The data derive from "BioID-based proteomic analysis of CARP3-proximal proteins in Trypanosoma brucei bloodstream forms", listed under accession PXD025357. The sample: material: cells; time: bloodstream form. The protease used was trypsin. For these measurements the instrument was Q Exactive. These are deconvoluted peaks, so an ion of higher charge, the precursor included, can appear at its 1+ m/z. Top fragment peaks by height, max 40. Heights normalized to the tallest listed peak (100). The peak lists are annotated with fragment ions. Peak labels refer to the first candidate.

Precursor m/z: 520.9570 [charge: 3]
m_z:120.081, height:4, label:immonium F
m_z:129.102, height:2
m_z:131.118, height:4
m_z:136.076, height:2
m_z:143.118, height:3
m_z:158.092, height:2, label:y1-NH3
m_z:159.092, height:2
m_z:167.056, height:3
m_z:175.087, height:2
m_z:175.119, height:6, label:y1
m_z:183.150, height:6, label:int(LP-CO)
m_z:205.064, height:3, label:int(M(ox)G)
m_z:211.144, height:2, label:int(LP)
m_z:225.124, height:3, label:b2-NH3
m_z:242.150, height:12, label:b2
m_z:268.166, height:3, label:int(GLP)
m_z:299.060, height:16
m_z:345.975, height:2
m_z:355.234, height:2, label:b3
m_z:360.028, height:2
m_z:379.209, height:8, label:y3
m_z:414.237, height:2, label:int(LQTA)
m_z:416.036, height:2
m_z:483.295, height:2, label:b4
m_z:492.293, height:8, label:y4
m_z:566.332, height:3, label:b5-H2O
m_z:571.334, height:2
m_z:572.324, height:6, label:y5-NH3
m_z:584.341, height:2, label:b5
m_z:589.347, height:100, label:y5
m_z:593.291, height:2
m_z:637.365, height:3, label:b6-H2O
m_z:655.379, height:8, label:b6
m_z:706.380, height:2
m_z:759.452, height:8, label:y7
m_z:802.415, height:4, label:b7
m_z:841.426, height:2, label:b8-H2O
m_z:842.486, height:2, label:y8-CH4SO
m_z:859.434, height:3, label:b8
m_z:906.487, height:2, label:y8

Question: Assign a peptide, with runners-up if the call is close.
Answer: LQLQTAM(ox)GLPLGFR
Match probability: 99%
Runners-up: none found

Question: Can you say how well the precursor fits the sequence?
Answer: Against the calculated m/z of 520.9571, the error is -0.1 ppm.